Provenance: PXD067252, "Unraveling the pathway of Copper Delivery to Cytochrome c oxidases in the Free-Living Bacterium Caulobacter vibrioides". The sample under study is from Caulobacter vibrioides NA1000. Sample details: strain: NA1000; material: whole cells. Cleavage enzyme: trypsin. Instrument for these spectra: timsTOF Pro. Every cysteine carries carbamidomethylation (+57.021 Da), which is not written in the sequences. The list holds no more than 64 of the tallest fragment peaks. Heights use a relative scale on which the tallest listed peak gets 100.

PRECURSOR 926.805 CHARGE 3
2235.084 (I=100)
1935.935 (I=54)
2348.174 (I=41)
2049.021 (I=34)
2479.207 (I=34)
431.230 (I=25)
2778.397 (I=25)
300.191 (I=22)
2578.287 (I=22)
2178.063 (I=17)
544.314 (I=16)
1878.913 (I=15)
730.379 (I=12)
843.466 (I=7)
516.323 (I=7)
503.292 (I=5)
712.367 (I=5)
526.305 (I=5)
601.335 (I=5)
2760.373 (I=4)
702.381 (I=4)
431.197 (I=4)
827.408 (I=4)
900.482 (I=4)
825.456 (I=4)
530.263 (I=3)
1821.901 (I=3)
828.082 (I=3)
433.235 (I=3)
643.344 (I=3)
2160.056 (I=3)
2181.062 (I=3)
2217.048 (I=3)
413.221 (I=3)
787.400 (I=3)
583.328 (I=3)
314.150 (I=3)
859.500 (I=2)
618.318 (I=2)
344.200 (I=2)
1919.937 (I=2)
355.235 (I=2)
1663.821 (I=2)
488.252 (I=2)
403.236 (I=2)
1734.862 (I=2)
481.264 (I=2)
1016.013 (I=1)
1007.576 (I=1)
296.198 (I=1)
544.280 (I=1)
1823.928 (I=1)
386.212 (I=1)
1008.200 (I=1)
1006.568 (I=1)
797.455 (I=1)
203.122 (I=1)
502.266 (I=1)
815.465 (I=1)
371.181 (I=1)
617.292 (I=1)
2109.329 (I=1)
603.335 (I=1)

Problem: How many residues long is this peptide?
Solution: 26 amino acid residues.

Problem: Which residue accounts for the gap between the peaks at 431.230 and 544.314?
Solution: The step is 113.084; leucine or isoleucine (L/I) has residue mass 113.084 and matches it.

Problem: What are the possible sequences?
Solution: SIVMIGEIGGSAEEEAAQFLKDEAKR (prob. 99%)

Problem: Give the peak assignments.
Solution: 300.191 = b3, 344.200 = internal-IVM, 403.236 = a4, 413.221 = b4-H2O, 431.197 = internal-MIGE, 431.230 = b4, 503.292 = y4, 516.323 = a5, 526.305 = b5-H2O, 544.314 = b5, 583.328 = b6-H2O, 601.335 = b6, 603.335 = y10 2+, 618.318 = y5, 702.381 = a7, 712.367 = b7-H2O, 730.379 = b7, 815.465 = a8, 825.456 = b8-H2O, 843.466 = b8, 859.500 = y7, 900.482 = b9, 1006.568 = y8, 1007.576 = y8 isotope, 1016.013 = y19-H2O 2+, 1663.821 = y14, 1734.862 = y15, 1821.901 = y16, 1878.913 = y17, 1935.935 = y18, 2049.021 = y19, 2160.056 = y20-H2O, 2178.063 = y20, 2217.048 = y21-H2O, 2235.084 = y21, 2348.174 = y22, 2479.207 = y23, 2578.287 = y24, 2778.397 = parent